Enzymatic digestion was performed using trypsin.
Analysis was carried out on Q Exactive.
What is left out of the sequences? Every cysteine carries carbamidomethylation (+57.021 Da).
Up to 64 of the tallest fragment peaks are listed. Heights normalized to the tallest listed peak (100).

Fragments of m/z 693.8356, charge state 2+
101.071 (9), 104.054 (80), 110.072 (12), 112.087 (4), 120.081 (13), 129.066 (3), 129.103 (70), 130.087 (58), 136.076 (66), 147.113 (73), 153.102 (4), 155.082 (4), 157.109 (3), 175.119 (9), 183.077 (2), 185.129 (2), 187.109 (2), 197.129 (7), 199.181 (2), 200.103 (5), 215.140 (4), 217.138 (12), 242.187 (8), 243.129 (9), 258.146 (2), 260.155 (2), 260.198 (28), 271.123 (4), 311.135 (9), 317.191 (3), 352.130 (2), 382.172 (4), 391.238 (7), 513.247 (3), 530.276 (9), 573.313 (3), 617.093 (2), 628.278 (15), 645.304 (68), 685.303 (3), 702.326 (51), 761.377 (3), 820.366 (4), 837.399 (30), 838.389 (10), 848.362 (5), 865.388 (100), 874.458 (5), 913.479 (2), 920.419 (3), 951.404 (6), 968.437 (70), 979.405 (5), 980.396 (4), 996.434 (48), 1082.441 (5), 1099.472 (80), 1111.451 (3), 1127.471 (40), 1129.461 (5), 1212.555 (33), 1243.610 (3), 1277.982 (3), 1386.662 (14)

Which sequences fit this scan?
RMLEDGYMMLK
Estimated confidence: 99%

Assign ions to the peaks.
865.388 → b7
104.054 → imm. M
1099.472 → a9
147.113 → y1
968.437 → a8
129.103 → y1-H2O
645.304 → b5
136.076 → imm. Y
130.087 → y1-NH3
702.326 → b6
996.434 → b8
1127.471 → b9
1212.555 → y10-H2O
837.399 → a7
260.198 → y2
628.278 → b5-NH3
1386.662 → precursor
530.276 → b4
242.187 → y2-H2O
391.238 → y3
848.362 → b7-NH3
979.405 → b8-NH3
112.087 → imm. R-NH3
271.123 → b2-NH3
513.247 → b4-NH3
685.303 → b6-NH3
352.130 → int. GYM
260.155 → a2

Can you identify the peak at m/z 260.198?
m/z 260.198 is labelled y2, which refers to the last 2 residues (LK), charge 1+.

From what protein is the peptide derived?
Electron transfer flavoprotein alpha/beta-subunit N-terminal domain-containing protein (HMPREF9195_00089, A0AA87NU80, Treponema medium), residues 160 to 170.